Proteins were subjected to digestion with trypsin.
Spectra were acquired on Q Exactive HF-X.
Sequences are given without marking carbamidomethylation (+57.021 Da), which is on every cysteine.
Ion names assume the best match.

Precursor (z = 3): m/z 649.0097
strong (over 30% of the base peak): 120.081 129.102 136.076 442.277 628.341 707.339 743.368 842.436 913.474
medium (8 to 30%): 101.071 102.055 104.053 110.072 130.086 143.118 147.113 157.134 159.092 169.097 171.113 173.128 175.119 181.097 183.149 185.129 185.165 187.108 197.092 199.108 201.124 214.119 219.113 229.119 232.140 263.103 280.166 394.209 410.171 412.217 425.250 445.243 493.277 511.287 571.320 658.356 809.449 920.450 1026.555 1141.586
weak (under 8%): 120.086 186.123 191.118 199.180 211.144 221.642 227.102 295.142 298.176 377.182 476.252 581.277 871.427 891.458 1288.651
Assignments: 120.081 -> Imm-F, 743.368 -> y7, 628.341 -> y6, 442.277 -> y4, 842.436 -> y8, 913.474 -> y9, 214.119 -> b2, 201.124 -> internal TV, 280.166 -> internal PTV-H2O, 493.277 -> b5-H2O, 175.119 -> y1, 394.209 -> b4-H2O, 181.097 -> internal PT-H2O, 157.134 -> internal IA-CO, 143.118 -> internal AV-CO, 425.250 -> y4-NH3, 171.113 -> internal AV, 173.128 -> internal TV-CO, 199.108 -> internal PT, 445.243 -> internal PTVF, 185.129 -> internal IA, 511.287 -> b5, 658.356 -> b6, 102.055 -> Imm-E, 571.320 -> y5, 197.092 -> b2-NH3, 1026.555 -> y10, 412.217 -> b4, 232.140 -> y2, 183.149 -> internal PL-CO, 298.176 -> internal PTV, 227.102 -> internal EP, 221.642 -> y4^2, 186.123 -> a2, 211.144 -> internal PL, 295.142 -> internal FF
Best match: VNPTVFFNIAVDGEPLGR
Confidence: 99%
Modified residues: none; Formula: C89H137N23O26; Theoretical neutral mass: 1944.0105 Da; Error: -1.7 ppm; Explained intensity: 70%; Cleavages seen: 13 of 17; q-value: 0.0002; Order taken from the database: V1-N2, P3-T4, F7-N8, P15-L16